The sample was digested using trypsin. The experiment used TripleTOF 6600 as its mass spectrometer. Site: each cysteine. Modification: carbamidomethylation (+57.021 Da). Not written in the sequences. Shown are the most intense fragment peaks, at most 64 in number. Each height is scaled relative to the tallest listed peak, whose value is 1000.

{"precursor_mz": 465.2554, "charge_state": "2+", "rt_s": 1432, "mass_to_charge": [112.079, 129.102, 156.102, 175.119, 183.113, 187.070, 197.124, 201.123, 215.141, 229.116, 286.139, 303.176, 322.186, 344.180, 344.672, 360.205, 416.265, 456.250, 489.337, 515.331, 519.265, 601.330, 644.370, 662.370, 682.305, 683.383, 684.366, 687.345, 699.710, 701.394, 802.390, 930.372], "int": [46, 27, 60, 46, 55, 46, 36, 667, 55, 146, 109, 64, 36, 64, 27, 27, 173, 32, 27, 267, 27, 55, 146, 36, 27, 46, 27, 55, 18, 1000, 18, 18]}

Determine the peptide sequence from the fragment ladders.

Neutral mass 928.496 Da (precursor m/z 465.2554, 2+).

y fragments, read from the C-terminus, starting with one water and one proton (19.018):
y1 175.119: +156.101 = R
y2 303.176: +128.057 = Q
y3 416.265: +113.089 = L/I
y4 515.331: +99.066 = V
y5 644.370: +129.039 = E
y6 701.394: +57.024 = G
Spacing between the final y ion and MH+: 228.11 = a gap (could be D + L/I, or E + V, or M + P, in either order)

b ions, from the N-terminus, starting at a proton (1.007):
b2 229.116: +228.109 = a gap (could be D + L/I, or E + V, or M + P, in either order)
b3 286.139: +57.023 = G

Reading, N- to C-terminus: <gap 228.109>GEVLQR (unresolved stretches are given as masses). L stands for leucine or isoleucine, which have the same mass.

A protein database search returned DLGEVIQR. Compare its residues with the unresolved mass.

DL weighs 228.111, for the gap of 228.109.
The whole peptide comes to 928.498 Da, against 928.496 measured.

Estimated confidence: 0.99
Explained peaks: y1 at 175.119; y2 at 303.176; y3 at 416.265; y4 at 515.331; y5 at 644.370; y6 at 701.394; b2 at 229.116; b3 at 286.139; y6-H2O at 683.383; y6-NH3 at 684.366; a2 at 201.123; precursor-H2O++ at 456.250; internal GE at 187.070